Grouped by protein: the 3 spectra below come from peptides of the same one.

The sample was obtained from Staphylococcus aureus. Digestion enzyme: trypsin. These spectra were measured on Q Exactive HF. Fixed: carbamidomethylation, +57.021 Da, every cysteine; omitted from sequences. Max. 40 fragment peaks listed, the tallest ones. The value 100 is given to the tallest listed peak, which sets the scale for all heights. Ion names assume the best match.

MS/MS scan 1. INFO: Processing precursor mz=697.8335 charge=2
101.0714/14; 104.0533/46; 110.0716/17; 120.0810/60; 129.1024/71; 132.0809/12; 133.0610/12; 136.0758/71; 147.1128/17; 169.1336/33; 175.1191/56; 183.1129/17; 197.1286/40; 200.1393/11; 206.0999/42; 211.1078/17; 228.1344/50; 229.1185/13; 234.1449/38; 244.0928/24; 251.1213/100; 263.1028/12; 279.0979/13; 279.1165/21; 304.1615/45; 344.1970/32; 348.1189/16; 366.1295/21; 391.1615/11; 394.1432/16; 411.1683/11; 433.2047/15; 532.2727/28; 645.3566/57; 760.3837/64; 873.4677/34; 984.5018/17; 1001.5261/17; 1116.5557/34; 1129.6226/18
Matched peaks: {"imm(Q)": 101.0714, "imm(M)": 104.0533, "imm(F)": 120.0810, "y1+": 175.1191, "int(LD)": 229.1185, "int(DQ)": 244.0928, "a2+": 251.1213, "int(FD)": 263.1028, "b2+": 279.1165, "y2+": 304.1615, "int(FDQ)": 391.1615, "b3+": 394.1432, "y3+": 433.2047, "y4+": 532.2727, "y5+": 645.3566, "y6+": 760.3837, "y7+": 873.4677, "y8-NH3+": 984.5018, "y8+": 1001.5261, "y9+": 1116.5557}
Peptide matches: {"MFDQLDIVEER": "very strong"}

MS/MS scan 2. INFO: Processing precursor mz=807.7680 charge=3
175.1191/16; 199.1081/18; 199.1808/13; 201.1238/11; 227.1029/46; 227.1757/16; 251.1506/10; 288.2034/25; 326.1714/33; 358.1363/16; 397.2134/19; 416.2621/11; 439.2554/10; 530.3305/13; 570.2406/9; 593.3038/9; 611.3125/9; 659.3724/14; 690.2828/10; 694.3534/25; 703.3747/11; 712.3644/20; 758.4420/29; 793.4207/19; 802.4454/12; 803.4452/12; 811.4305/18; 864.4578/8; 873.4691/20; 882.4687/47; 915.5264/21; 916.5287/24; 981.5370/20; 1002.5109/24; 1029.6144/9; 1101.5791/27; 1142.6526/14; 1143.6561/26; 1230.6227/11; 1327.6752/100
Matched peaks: {"y1+": 175.1191, "int(PE-CO)": 199.1081, "int(TV)": 201.1238, "int(PE)": 227.1029, "b2+": 251.1506, "y2+": 288.2034, "int(PEV)": 326.1714, "b8-H2O++": 397.2134, "int(VLPE)": 439.2554, "y4+": 530.3305, "int(PEVED)": 570.2406, "b6-H2O+": 593.3038, "b6+": 611.3125, "y5+": 659.3724, "b7-H2O+": 694.3534, "b7+": 712.3644, "y6+": 758.4420, "b8-H2O+": 793.4207, "b8+": 811.4305, "b9-H2O+": 864.4578, "y7+": 873.4691, "b9+": 882.4687, "b10+": 981.5370, "y8+": 1002.5109, "y9+": 1101.5791, "y10+": 1230.6227, "y11+": 1327.6752}
Peptide matches: {"IHTSTATVAVLPEVEDVEIEIR": "very strong"}
Probable co-eluting peptide: NDQINILVATDVAAR, 2+, precursor 806.94. Ions: b3+ 358.1363, y4+ 416.2621, y7+ 703.3747, y8+ 802.4454, y9+ 915.5264, y11+ 1142.6526

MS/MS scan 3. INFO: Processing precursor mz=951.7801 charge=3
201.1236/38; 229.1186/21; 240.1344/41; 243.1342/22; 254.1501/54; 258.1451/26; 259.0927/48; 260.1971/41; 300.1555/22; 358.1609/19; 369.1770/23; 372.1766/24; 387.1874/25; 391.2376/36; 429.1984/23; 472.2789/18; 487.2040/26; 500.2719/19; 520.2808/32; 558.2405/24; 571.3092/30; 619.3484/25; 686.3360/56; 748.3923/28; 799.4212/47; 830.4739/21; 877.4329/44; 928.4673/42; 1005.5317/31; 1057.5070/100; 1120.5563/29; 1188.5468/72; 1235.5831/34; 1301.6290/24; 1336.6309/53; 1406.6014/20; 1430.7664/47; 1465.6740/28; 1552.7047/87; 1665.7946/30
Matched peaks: {"int(LS)": 201.1236, "int(DI)": 229.1186, "b2-H2O+": 240.1344, "int(EL)": 243.1342, "b2+": 258.1451, "int(EE)": 259.0927, "y2+": 260.1971, "int(LAD)": 300.1555, "int(DIE)": 358.1609, "b3-H2O+": 369.1770, "int(EEL)": 372.1766, "b3+": 387.1874, "y3+": 391.2376, "int(ELAD)": 429.1984, "a4+": 472.2789, "int(DIEE)": 487.2040, "b4+": 500.2719, "y4+": 520.2808, "b5+": 571.3092, "y5+": 619.3484, "b6+": 686.3360, "y6+": 748.3923, "b7+": 799.4212, "y7+": 877.4329, "b8+": 928.4673, "y8+": 1005.5317, "b9+": 1057.5070, "y9+": 1120.5563, "b10+": 1188.5468, "y10+": 1235.5831, "b11+": 1301.6290, "y11+": 1336.6309, "y12+": 1465.6740, "y13+": 1552.7047, "y14+": 1665.7946}
Peptide matches: {"KEELADIEEMLSETDDKEEVEMLK": "very strong"}

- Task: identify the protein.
  Peptide chain release factor 1 (prfA, P66018).

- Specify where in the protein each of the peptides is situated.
  MFDQLDIVEER (1-11), KEELADIEEMLSETDDKEEVEMLK (55-78), IHTSTATVAVLPEVEDVEIEIR (195-216).

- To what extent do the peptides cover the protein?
  Residue count: 57 covered of 358 total (16%).